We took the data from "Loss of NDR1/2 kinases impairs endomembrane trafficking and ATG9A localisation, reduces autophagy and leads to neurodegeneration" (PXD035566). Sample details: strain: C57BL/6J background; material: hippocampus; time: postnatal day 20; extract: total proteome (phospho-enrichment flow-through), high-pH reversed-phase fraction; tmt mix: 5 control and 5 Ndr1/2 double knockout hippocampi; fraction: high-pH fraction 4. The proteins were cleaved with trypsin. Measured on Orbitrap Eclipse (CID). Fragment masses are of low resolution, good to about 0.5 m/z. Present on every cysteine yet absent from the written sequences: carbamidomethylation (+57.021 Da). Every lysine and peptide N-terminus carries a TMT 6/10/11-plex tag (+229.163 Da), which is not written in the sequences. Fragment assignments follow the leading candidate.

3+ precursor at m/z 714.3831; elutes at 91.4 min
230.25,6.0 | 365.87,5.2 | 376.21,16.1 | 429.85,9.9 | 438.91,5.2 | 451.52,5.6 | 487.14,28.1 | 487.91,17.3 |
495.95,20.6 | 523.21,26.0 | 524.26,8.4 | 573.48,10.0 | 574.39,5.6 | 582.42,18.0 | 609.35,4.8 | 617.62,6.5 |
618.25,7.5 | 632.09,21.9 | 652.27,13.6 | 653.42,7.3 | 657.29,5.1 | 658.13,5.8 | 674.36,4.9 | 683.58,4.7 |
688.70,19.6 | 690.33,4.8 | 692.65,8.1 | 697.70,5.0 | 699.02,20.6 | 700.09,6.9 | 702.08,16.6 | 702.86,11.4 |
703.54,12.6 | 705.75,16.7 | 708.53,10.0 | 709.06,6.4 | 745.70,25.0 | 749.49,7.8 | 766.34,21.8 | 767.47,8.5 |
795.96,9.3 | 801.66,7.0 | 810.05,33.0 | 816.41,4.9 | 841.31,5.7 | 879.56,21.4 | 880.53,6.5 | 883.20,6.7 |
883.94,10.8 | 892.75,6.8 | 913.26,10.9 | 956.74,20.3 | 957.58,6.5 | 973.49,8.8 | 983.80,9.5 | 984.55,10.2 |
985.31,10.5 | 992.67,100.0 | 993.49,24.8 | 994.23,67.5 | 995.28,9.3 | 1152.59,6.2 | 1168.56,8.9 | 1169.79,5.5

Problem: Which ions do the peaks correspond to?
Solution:
ion	m/z
y1	376.21
y2	523.21
y3	652.27
y4	766.34
y5	879.56
y7	1168.56
y12++	913.26
b5++	429.85
b6	973.49
b6++	487.14
b7++	582.42
b8++	632.09
b9++	688.70
b10++	745.70
b11++	810.05
b12++	883.94
b5-NH3	841.31
b7-H2O++ or b3	573.48
prec-H2O+++	708.53
y2 isotope	524.26
y3 isotope	653.42
y4 isotope	767.47
y5 isotope	880.53

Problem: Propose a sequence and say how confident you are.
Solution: SQQERDW(+3.99)VLNEFK - 0.90

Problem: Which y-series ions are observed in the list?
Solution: y1, y2, y3, y4, y5, y7 and y12.

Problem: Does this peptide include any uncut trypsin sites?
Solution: 1, after R5.

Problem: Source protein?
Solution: Probable ATP-dependent RNA helicase DDX5 (Ddx5, Q61656), residues 376 to 388.